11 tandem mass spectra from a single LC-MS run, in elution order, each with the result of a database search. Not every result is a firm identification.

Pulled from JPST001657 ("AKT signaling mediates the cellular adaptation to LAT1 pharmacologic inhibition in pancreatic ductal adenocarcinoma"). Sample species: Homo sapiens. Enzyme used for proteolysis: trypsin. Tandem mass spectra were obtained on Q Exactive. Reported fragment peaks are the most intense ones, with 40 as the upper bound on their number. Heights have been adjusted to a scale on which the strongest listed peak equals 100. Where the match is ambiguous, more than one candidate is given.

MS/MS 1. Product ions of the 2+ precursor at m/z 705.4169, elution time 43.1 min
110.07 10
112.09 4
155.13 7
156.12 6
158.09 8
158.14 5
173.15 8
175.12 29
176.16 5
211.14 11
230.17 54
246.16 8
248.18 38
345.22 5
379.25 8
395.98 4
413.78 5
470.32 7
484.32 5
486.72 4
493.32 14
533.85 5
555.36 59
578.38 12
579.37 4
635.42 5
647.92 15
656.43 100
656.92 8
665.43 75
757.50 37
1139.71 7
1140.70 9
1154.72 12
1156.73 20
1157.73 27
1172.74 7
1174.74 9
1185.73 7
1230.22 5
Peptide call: [TMT6plex]-SK[TMT6plex]T[Phospho]PLVAR
How sure: 90%
Alternatives: [TMT6plex]-S[Phospho]K[TMT6plex]TPLVAR, 5%
The site of the modification is ambiguous.
Backbone bonds with an ion: 4 of 7
Explained peaks, assuming the first: 112.09: imm R-NH3, 158.09: y1-NH3, 175.12: y1, 230.17: cleaved tag, 246.16: y2, 345.22: y3, 484.32: b5-H3PO4++, 533.85: b6-H3PO4++, 555.36: y5, 656.43: prec-H3PO4++, 757.50: b3-H3PO4

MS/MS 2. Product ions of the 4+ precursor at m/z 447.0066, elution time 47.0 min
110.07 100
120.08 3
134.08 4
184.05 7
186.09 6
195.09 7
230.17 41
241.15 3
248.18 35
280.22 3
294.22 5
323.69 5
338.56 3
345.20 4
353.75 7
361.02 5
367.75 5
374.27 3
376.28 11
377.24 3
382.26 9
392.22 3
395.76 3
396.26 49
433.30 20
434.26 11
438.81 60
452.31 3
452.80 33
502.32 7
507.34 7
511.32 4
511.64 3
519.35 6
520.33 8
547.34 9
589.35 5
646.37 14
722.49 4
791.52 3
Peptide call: [TMT6plex]-K[TMT6plex]FGLHGS[Phospho]SGK[TMT6plex]
How sure: 90%
Alternatives: [TMT6plex]-K[TMT6plex]FGLHGSS[Phospho]GK[TMT6plex], 5%
The site of the modification is ambiguous.
Backbone bonds with an ion: 7 of 9
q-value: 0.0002
Explained peaks, assuming the first: 110.07: imm H, 120.08: imm F, 195.09: int HG, 230.17: cleaved tag, 294.22: b1++, 323.69: y5-H3PO4++, 367.75: b2++, 376.28: y1, 392.22: y6-H3PO4++, 396.26: b3++, 433.30: y2, 452.80: b4++, 502.32: y3-H2O, 520.33: y3, 589.35: y4-H3PO4, 646.37: y5-H3PO4, 791.52: b3

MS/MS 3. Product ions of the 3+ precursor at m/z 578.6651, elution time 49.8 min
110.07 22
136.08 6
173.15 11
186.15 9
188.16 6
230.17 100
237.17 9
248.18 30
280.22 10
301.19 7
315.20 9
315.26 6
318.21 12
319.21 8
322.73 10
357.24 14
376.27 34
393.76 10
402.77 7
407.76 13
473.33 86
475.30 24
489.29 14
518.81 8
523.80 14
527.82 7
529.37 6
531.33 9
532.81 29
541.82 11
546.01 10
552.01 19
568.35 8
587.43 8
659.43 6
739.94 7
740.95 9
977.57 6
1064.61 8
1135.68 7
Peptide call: [TMT6plex]-K[TMT6plex]GS[Phospho]TYSVPK[TMT6plex]
How sure: 95%
Alternatives: [TMT6plex]-K[TMT6plex]GST[Phospho]YSVPK[TMT6plex], 5%
The site of the modification is ambiguous.
Backbone bonds with an ion: 5 of 8
Explained peaks, assuming the first: 136.08: imm Y, 230.17: cleaved tag, 237.17: y2++, 322.73: b2++, 357.24: b3-H3PO4++, 376.27: y1, 407.76: b4-H3PO4++, 473.33: y2, 489.29: b5-H3PO4++, 532.81: b6-H3PO4++, 546.01: prec-H3PO4+++, 587.43: b1, 659.43: y4, 977.57: b5-H3PO4, 1064.61: b6-H3PO4

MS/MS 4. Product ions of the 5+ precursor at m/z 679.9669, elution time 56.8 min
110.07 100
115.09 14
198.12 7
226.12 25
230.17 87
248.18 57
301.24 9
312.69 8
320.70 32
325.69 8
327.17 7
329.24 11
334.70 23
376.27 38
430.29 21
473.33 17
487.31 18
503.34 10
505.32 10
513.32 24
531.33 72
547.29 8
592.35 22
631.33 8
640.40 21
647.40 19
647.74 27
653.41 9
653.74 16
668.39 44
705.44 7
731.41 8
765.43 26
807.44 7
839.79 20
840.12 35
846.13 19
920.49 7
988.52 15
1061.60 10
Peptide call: [TMT6plex]-VTTHIPQT[Phospho]PVRPETPNRTPSATLSEK[TMT6plex]
How sure: 55%
Alternatives: [TMT6plex]-VTTHIPQTPVRPET[Phospho]PNRTPSATLSEK[TMT6plex], 35%
The site of the modification is ambiguous.
Explained peaks, assuming the first: 110.07: imm H, 198.12: int PQ-CO, 226.12: int PQ, 230.17: cleaved tag, 301.24: a1, 325.69: b4-H2O++, 329.24: b1, 334.70: b4++, 376.27: y1, 430.29: b2, 487.31: y2-H2O, 503.34: a3, 505.32: y2, 513.32: b3-H2O, 531.33: b3, 592.35: y3, 640.40: a4, 668.39: b4, 705.44: y4, 765.43: y12++, 807.44: y13-NH3++, 1061.60: y8

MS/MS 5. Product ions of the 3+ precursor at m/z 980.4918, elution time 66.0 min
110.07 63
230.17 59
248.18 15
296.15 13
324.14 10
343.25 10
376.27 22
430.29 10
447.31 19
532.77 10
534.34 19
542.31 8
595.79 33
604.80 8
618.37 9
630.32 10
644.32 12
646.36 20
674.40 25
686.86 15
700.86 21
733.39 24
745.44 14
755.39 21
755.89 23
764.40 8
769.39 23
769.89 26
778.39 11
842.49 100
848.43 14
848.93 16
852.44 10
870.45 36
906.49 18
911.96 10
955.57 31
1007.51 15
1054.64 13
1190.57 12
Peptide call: [TMT6plex]-LSSESHHGGS[Phospho]PIHWVLPAGM[Oxidation]SAK[TMT6plex]
How sure: 99%
Backbone bonds with an ion: 11 of 22
Explained peaks: 110.07: imm H, 230.17: cleaved tag, 296.15: int HW-CO, 324.14: int HW, 343.25: b1, 376.27: y1, 430.29: b2, 447.31: y2, 532.77: b8++, 534.34: y3, 595.79: b10-H3PO4++, 644.32: b11-H3PO4++, 646.36: b4, 674.40: y5-CH4SO, 700.86: b12-H3PO4++, 733.39: b5, 745.44: y6-CH4SO, 769.39: b13-H3PO4++, 769.89: b13-H3PO4++ M+1, 842.49: y7-CH4SO, 852.44: b6-H2O, 870.45: b6, 906.49: y7, 911.96: b15-H3PO4++, 955.57: y8-CH4SO, 1007.51: b7, 1054.64: y9-CH4SO, 1190.57: b10-H3PO4

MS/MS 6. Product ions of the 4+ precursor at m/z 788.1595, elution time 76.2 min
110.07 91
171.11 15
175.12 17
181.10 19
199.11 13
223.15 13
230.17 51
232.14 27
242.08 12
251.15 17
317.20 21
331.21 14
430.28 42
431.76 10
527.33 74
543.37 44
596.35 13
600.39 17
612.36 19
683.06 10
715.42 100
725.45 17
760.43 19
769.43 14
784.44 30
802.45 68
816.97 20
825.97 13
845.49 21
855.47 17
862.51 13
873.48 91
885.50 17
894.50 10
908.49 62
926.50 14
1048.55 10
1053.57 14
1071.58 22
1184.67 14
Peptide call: [TMT6plex]-SLLGDSAPTLHLNK[TMT6plex]GT[Phospho]PSQS[Phospho]PVVGR
How sure: 50%
Alternatives: [TMT6plex]-SLLGDSAPT[Phospho]LHLNK[TMT6plex]GTPSQS[Phospho]PVVGR, 40%
The site of the modification is ambiguous.
Explained peaks, assuming the first: 110.07: imm H, 171.11: int LG, 175.12: y1, 181.10: int PT-H2O, 199.11: int PT, 223.15: int LH-CO, 230.17: cleaved tag, 232.14: y2, 251.15: int LH, 317.20: b1, 331.21: y3, 430.28: b2, 527.33: y5, 543.37: b3, 596.35: y6-H3PO4, 600.39: b4, 715.42: b5, 784.44: b6-H2O, 802.45: b6, 845.49: a7, 855.47: b7-H2O, 873.48: b7, 908.49: y9-H3PO4, 1053.57: b9-H2O, 1071.58: b9, 1184.67: b10

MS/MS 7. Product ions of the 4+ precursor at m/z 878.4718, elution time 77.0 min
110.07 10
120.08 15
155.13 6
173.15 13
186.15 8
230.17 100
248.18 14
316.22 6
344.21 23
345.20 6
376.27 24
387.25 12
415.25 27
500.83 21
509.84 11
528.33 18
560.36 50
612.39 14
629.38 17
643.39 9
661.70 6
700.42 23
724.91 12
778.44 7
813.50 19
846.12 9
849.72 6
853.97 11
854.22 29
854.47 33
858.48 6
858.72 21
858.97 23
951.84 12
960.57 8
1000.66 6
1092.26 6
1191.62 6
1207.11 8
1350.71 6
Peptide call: [TMT6plex]-NALTALFTSSGRPPSQPNTQDK[TMT6plex]T[Phospho]PSK[TMT6plex]
How sure: 98%
Backbone bonds with an ion: 11 of 25
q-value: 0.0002
Explained peaks: 120.08: imm F, 230.17: cleaved tag, 316.22: a1, 344.21: b1, 376.27: y1, 387.25: a2, 415.25: b2, 500.83: y5-H3PO4++, 528.33: b3, 560.36: y3, 629.38: b4, 643.39: y4-H3PO4, 700.42: b5, 724.91: b12++, 778.44: y10-H3PO4++, 813.50: b6, 853.97: prec-H3PO4++++, 854.22: prec-H3PO4++++ M+1, 854.47: prec-H3PO4++++ M+2, 960.57: b7, 1000.66: y5-H3PO4, 1207.11: b21++

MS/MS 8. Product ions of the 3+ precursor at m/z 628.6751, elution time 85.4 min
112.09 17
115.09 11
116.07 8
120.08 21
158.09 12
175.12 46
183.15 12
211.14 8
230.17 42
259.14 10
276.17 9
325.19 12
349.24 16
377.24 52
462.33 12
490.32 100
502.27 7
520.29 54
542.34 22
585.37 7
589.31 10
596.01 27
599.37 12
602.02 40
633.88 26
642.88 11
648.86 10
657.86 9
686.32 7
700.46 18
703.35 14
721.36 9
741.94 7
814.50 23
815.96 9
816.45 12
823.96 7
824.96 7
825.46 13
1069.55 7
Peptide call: [TMT6plex]-FLPLNIRNS[Phospho]PFTR
How sure: 99%
Backbone bonds with an ion: 9 of 12
Explained peaks: 112.09: imm R-NH3, 120.08: imm F, 158.09: y1-NH3, 175.12: y1, 183.15: int LP-CO, 211.14: int LP, 230.17: cleaved tag, 259.14: y2-NH3, 276.17: y2, 325.19: int PLN, 349.24: a1, 377.24: b1, 462.33: a2, 490.32: b2, 502.27: y4-H2O, 520.29: y4, 542.34: b7++, 589.31: y5-H3PO4, 596.01: prec-H3PO4+++, 599.37: b8++, 633.88: b9-H3PO4++, 648.86: y11-H3PO4++, 700.46: b4, 703.35: y6-H3PO4, 814.50: b5

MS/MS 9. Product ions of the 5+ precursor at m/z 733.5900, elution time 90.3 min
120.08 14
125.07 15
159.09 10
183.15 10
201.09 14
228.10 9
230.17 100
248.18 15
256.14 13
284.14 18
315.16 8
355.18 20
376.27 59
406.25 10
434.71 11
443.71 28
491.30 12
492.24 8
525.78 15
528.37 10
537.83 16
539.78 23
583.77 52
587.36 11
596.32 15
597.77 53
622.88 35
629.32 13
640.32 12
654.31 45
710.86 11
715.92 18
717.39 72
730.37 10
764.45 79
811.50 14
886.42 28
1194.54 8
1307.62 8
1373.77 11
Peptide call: [TMT6plex]-FHDTSS[Phospho]PLLISGTSAAELPWAVK[TMT6plex]PEDK[TMT6plex]
How sure: 65%
Alternatives: [TMT6plex]-FHDTS[Phospho]SPLLISGTSAAELPWAVK[TMT6plex]PEDK[TMT6plex], 30%
The site of the modification is ambiguous.
Explained peaks, assuming the first: 120.08: imm F, 159.09: imm W, 201.09: int AE, 230.17: cleaved tag, 256.14: int PW-CO, 284.14: int PW, 315.16: b3++, 355.18: int PWA, 376.27: y1, 443.71: b6-H3PO4++, 491.30: y2, 492.24: b7-H3PO4++, 528.37: int AVK[TMT6plex], 537.83: y5++, 587.36: y6++, 597.77: b8++, 622.88: y7++, 629.32: b3, 654.31: b9++, 710.86: b10++, 715.92: y8++, 717.39: y4, 730.37: b4, 764.45: y9++, 811.50: int PWAVK[TMT6plex], 886.42: b6-H3PO4, 1194.54: b8, 1307.62: b9

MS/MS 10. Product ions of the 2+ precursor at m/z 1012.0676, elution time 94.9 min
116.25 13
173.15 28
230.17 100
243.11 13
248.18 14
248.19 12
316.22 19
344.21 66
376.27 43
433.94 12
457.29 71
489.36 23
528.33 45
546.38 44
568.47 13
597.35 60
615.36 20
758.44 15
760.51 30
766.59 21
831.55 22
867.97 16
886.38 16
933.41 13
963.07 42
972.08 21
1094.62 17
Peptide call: [TMT6plex]-NLASPEGT[Phospho]LATLGLK[TMT6plex]
How sure: 60%
Alternatives: [TMT6plex]-NLAS[Phospho]PEGTLATLGLK[TMT6plex], 40%
The site of the modification is ambiguous.
Explained peaks, assuming the first: 230.17: cleaved tag, 316.22: a1, 344.21: b1, 376.27: y1, 457.29: b2, 489.36: y2, 528.33: b3, 546.38: y3, 597.35: b4-H2O, 615.36: b4, 760.51: y5, 831.55: y6, 963.07: prec-H3PO4++

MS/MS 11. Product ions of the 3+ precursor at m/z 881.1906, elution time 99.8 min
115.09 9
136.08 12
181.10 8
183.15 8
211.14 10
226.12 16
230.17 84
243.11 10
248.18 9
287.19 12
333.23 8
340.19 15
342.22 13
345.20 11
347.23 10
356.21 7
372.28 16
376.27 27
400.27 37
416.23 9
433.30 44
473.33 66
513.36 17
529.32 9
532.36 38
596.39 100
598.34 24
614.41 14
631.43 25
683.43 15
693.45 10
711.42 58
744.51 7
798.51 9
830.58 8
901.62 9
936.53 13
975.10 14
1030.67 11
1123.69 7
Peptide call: [TMT6plex]-GLLTPPAS[Phospho]PLELLEAK[TMT6plex]PK[TMT6plex]
How sure: 80%
Alternatives: [TMT6plex]-GLLT[Phospho]PPASPLELLEAK[TMT6plex]PK[TMT6plex], 20%
The site of the modification is ambiguous.
Explained peaks, assuming the first: 183.15: int PL-CO, 211.14: int PL, 230.17: cleaved tag, 287.19: b1, 340.19: int PLE, 372.28: a2, 376.27: y1, 400.27: b2, 473.33: y2, 513.36: b3, 596.39: b4-H2O, 614.41: b4, 798.51: y10++, 830.58: y3, 901.62: y4, 1030.67: y5